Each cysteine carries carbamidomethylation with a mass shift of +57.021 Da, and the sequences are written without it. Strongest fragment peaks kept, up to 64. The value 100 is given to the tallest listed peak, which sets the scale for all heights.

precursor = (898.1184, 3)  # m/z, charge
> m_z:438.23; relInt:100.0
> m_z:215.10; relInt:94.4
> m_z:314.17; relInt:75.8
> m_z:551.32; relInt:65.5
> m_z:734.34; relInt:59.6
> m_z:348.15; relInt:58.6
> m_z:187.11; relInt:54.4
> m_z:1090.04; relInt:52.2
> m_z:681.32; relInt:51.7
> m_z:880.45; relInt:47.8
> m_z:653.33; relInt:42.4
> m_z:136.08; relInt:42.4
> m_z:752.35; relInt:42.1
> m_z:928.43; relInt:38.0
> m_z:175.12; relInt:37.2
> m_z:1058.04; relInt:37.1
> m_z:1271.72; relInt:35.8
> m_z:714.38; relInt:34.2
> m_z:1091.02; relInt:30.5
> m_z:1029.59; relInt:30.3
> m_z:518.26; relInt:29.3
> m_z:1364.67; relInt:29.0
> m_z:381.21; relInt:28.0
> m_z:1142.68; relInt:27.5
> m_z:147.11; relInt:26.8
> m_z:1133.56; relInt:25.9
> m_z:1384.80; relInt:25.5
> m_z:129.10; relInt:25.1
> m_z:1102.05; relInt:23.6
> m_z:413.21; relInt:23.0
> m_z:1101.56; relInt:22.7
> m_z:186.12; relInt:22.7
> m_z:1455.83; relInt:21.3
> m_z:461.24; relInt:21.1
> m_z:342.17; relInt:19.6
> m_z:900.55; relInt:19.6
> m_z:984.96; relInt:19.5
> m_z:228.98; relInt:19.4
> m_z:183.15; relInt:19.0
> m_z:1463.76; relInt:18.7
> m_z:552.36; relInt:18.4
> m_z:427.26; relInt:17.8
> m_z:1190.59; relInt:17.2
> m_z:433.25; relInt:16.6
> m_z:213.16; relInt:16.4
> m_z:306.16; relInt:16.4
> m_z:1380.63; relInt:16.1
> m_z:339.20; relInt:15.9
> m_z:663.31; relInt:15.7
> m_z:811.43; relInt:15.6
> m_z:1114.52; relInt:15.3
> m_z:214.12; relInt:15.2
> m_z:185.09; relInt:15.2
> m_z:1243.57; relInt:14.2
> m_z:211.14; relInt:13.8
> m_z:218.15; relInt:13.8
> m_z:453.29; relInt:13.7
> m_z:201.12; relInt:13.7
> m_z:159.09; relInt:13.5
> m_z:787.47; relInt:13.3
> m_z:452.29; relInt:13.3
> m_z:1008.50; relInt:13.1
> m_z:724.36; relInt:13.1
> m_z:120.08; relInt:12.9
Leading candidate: DVVLSPILSGIM(ox)AHESVGHPFEADR
Confidence: high, 99%
Other candidates: none in contention
Mass error: +0.3 ppm; Bond coverage: 12 of 24; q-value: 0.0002; Measured neutral mass: 2691.333 Da; Order taken from the database: D1-V2, P6-I7, L8-A13, S16-V17, G18-H19, P20-F21, E22-D24
Peak annotations:
mz,ion
175.12,y1
734.34,y6
928.43,y8
1114.52,y10
1243.57,y11
1380.63,y12
984.96,y18++
1090.04,y20++
1133.56,y21++
215.10,b2
314.17,b3
427.26,b4
1102.05,b21++
1058.04,y20-CH4SO++
187.11,a2
348.15,int FEA
120.08,imm. F
Likely also present: NVQALEIELQSQLALK [z=2] - y1 147.11, b2 214.12, b3 342.17, b4 413.21, y7 787.47, y8 900.55, y9 1029.59, y10 1142.68, y11 1271.72, y12 1384.80, y13 1455.83

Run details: The sample: organism: Metallosphaera javensis and Candidatus Micrarchaeota ARM-1; material: whole cells; treatment: co-culture with symbiont ARM-1. Proteins were digested with trypsin. The instrument in this experiment was Orbitrap Exploris 480; ions were fragmented by HCD.